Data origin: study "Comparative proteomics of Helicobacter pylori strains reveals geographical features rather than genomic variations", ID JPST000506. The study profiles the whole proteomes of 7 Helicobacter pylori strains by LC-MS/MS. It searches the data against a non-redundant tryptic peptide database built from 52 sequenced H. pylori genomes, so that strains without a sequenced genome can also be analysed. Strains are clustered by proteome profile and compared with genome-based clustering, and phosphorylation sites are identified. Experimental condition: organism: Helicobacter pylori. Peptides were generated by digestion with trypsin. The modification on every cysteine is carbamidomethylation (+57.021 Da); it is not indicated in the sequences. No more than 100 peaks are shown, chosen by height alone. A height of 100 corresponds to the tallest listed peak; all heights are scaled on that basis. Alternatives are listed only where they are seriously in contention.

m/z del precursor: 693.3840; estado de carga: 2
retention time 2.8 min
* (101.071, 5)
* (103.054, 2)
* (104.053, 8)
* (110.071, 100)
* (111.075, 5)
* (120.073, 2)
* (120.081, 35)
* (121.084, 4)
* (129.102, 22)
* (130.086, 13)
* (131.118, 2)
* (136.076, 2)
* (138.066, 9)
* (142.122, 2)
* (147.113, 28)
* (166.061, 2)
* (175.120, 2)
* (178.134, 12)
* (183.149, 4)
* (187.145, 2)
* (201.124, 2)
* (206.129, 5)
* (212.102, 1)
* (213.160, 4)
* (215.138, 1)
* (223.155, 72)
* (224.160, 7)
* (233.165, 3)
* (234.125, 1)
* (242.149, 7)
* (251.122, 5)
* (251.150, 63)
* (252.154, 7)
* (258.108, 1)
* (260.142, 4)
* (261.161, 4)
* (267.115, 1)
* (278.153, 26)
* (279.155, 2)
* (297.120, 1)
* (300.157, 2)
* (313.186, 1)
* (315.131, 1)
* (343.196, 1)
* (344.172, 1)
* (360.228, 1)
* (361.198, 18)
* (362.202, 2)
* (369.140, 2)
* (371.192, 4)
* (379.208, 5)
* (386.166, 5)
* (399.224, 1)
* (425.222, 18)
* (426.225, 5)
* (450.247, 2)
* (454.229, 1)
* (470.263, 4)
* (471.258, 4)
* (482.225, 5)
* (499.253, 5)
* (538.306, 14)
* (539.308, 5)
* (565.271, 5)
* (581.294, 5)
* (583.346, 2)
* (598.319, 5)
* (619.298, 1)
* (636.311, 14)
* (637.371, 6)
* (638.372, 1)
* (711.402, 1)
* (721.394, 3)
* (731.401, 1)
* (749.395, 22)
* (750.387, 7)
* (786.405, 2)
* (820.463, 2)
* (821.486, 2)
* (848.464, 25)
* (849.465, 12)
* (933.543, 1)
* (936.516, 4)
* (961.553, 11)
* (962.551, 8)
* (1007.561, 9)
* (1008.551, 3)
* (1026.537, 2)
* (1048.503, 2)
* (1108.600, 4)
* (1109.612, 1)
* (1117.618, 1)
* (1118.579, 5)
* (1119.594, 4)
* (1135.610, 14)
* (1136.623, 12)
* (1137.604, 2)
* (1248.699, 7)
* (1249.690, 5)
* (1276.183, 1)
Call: HLQADAIVLFMK
Match confidence: 99%
Elemental formula: C64H104N16O16S
Mass error: -0.2 ppm
Source protein: DNA protection during starvation protein (dps, P43313)
Protein positions: 9-20
Neutral mass: 1384.753 Da
Peak labels:
110.071,imm H
223.155,a_2
251.150,b_2
120.081,imm F
147.113,y_1
278.153,y_2
848.464,b_8
129.102,y_1-H2O
749.395,b_7
425.222,y_3
361.198,b_3-H2O
636.311,b_6
1135.610,y_10
538.306,y_4
130.086,y_1-NH3
1136.623,y_10 13C
849.465,b_8 13C
961.553,b_9
1007.561,y_9
962.551,b_9 13C
104.053,imm M
750.387,b_7 13C
224.160,a_2 13C
1248.699,y_11
242.149,int. LQ
252.154,b_2 13C
637.371,y_5
426.225,y_3 13C
1249.690,y_11 13C
379.208,b_3
539.308,y_4 13C
101.071,imm Q
565.271,b_5
1118.579,y_10-NH3
386.166,int. QADA
111.075,imm H 13C
371.192,int. ADAI
1108.600,b_10
1119.594,y_10-NH3 13C
213.160,int. IV
121.084,imm F 13C
936.516,y_8
260.142,y_2-H2O
261.161,int. LF
233.165,int. LF-CO
1008.551,y_9 13C
721.394,a_7
362.202,b_3-H2O 13C
820.463,a_8
821.486,y_7
300.157,int. DAI
279.155,y_2 13C
450.247,b_4
1109.612,b_10 13C
360.228,int. VLF
1117.618,y_10-H2O
399.224,int. DAIV
258.108,int. ADA
638.372,y_5 13C
315.131,int. QAD
933.543,a_9
313.186,int. LQA